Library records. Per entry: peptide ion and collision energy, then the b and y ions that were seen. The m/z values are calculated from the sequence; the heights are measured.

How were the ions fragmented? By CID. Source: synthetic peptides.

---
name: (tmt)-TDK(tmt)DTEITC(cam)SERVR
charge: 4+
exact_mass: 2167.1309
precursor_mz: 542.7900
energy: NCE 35
mass_to_charge: [175.119, 215.648, 274.187, 280.169, 303.152, 323.685, 331.218, 402.255, 403.701, 430.288, 446.245, 454.224, 459.768, 510.292, 559.331, 574.814, 575.288, 613.314, 625.812, 631.356, 632.324, 646.363, 665.347, 681.879, 683.325, 761.895, 805.411, 806.394, 861.954, 869.932, 907.441, 918.530, 919.467]
int: [9, 10, 4, 1, 1, 3, 3, 4, 4, 3, 21, 12, 62, 40, 2, 100, 84, 11, 34, 34, 71, 3, 56, 10, 6, 6, 2, 3, 2, 13, 2, 2, 2]
ann: ["y1", "y3^2", "y2", "y4^2", "y7^3", "y5^2", "b1", "b3^2", "y6^2", "y3", "b2", "y7^2", "b4^2", "b5^2", "y4", "b6^2", "y9^2", "y13^3", "y10^2", "b7^2", "b12^3", "y5", "b13^3", "b8^2", "y11^2", "b9^2", "b10^2", "y6", "y12^2", "b11^2", "y7", "b4", "y13^2"]

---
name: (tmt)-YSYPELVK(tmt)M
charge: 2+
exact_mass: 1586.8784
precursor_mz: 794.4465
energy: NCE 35
mass_to_charge: [393.234, 480.266, 507.316, 606.385, 643.329, 719.469, 740.382, 848.511, 869.424, 945.564, 982.508, 1081.577, 1108.627, 1195.659]
int: [18, 28, 26, 13, 45, 75, 3, 4, 20, 100, 16, 20, 19, 34]
ann: ["b1", "b2", "y2", "y3", "b3", "y4", "b4", "y5", "b5", "y6", "b6", "b7", "y7", "y8"]

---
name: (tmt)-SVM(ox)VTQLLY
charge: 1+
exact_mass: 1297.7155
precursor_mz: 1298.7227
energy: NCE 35
mass_to_charge: [416.271, 563.306, 662.374, 763.422, 891.481, 1004.565, 1117.649]
int: [3, 4, 8, 8, 26, 64, 100]
ann: ["b2", "b3", "b4", "b5", "b6", "b7", "b8"]

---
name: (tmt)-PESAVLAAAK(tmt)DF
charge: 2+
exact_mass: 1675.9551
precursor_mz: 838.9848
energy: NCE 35
mass_to_charge: [456.266, 543.298, 567.840, 611.356, 614.335, 638.371, 675.877, 698.932, 709.408, 713.403, 756.445, 780.445, 826.487, 851.482, 897.524, 964.567, 968.561, 1039.599, 1063.635, 1134.672, 1221.704, 1350.747]
int: [12, 12, 1, 1, 19, 19, 2, 28, 15, 22, 100, 58, 12, 16, 16, 21, 13, 6, 11, 8, 13, 2]
ann: ["b2", "b3", "y9^2", "y10^2", "b4", "y3", "y11^2", "b10^2", "y4", "b5", "b11^2", "y5", "b6", "y6", "b7", "y7", "b8", "b9", "y8", "y9", "y10", "y11"]

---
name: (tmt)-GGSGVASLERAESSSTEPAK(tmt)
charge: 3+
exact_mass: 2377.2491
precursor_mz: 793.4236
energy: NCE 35
mass_to_charge: [272.686, 287.192, 344.213, 376.276, 387.732, 431.245, 447.313, 474.764, 488.267, 544.366, 572.320, 582.801, 587.335, 607.838, 618.319, 658.372, 672.359, 673.408, 696.370, 715.875, 745.404, 759.391, 760.891, 774.456, 802.908, 817.433, 853.431, 858.488, 860.949, 861.488, 896.468, 917.953, 946.002, 948.520, 966.479, 974.513, 987.531, 1001.998, 1018.029, 1035.552, 1046.540, 1164.595, 1214.669, 1235.632, 1343.712, 1430.744, 1834.898]
int: [2, 1, 2, 22, 2, 3, 5, 1, 4, 72, 13, 1, 9, 3, 1, 19, 37, 15, 26, 6, 9, 20, 38, 22, 4, 5, 11, 6, 5, 10, 10, 100, 2, 6, 6, 9, 18, 8, 3, 16, 6, 4, 1, 6, 2, 4, 3]
ann: ["y3^2", "b1", "b2", "y1", "y5^2", "b3", "y2", "y7^2", "b4", "y3", "b10^2", "y9^2", "b5", "b11^2", "y10^2", "b6", "b12^2", "y4", "y11^2", "b13^2", "b7", "b14^2", "y12^2", "y5", "b15^2", "y13^2", "b16^2", "b8", "y14^2", "y6", "y15^2", "b17^2", "y16^2", "y7", "b18^2", "y17^2", "b9", "b19^2", "y18^2", "y8", "y19^2", "y9", "b11", "y10", "b12", "b13", "b17"]

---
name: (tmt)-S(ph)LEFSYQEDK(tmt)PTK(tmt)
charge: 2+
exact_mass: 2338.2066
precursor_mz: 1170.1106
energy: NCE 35
mass_to_charge: [376.276, 477.323, 574.376, 639.295, 777.432, 786.364, 850.967, 915.488, 931.634, 972.030, 982.476, 1036.459, 1046.661, 1175.704, 1293.560, 1303.762, 1408.587, 1466.826, 1553.858, 1700.926, 1765.845, 1829.969, 1943.053]
int: [4, 1, 12, 3, 2, 4, 4, 1, 100, 5, 4, 2, 9, 2, 5, 4, 34, 3, 5, 5, 3, 2, 1]
ann: ["y1", "y2", "y3", "b3", "y9^2", "b4", "y10^2", "y11^2", "y4", "y12^2", "b12^2", "b6", "y5", "y6", "b8", "y7", "b9", "y8", "y9", "y10", "b10", "y11", "y12"]

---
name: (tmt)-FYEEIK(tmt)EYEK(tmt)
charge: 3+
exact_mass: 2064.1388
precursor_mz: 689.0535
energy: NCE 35
mass_to_charge: [376.276, 377.239, 505.318, 540.302, 577.845, 634.868, 668.382, 669.345, 699.389, 763.429, 780.921, 797.424, 798.387, 845.442, 911.471, 1397.772, 1689.878]
int: [28, 20, 17, 11, 20, 65, 31, 29, 44, 25, 25, 19, 35, 100, 9, 1, 1]
ann: ["y1", "b1", "y2", "b2", "y5^2", "b6^2", "y3", "b3", "b7^2", "y8^2", "b8^2", "y4", "b4", "b9^2", "b5", "b7", "b9"]

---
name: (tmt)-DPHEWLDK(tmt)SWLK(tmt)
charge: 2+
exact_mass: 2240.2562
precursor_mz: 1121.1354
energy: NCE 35
mass_to_charge: [345.197, 376.276, 489.360, 579.309, 675.439, 708.351, 740.403, 762.471, 767.463, 831.985, 876.959, 894.431, 900.514, 933.501, 949.040, 1007.515, 1234.756, 1347.840, 1479.800, 1533.919, 1566.832, 1662.962, 1752.911, 1865.995, 1897.074]
int: [6, 6, 3, 2, 4, 7, 1, 6, 3, 4, 4, 3, 2, 5, 100, 5, 5, 4, 3, 10, 2, 3, 2, 4, 17]
ann: ["b1", "y1", "y2", "b3", "y3", "b4", "b8^2", "y4", "y8^2", "y9^2", "b10^2", "b5", "y10^2", "b11^2", "y11^2", "b6", "y6", "y7", "b8", "y8", "b9", "y9", "b10", "b11", "y11"]